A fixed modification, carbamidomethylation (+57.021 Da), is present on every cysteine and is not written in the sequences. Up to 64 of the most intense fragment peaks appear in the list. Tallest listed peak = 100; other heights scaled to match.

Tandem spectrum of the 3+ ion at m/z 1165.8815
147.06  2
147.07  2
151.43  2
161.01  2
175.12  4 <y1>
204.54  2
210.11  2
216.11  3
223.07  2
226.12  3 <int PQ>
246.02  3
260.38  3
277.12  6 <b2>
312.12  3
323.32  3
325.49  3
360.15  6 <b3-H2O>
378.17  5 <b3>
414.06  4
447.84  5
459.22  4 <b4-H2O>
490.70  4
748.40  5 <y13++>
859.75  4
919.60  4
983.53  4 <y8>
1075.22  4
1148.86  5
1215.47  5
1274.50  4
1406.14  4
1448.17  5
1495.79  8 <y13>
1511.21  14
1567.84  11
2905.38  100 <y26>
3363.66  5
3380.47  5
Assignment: FETVNPNSTSSWFTESDAPQTSVTHVTQLER
Confidence: 60%
Competing matches: other - 40%
Precursor neutral mass: 3494.623 Da

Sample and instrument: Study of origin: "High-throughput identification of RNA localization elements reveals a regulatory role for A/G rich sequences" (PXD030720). Origin (species): Mus musculus. Conditions of this sample: material: RNA pull-down eluate from differentiated neuronal cell lysate; extract: desthiobiotinylated RNA affinity purification. The proteins underwent trypsin digestion. The experiment used Q Exactive HF as its mass spectrometer. The software merged each recognised isotope cluster into one peak at charge 1.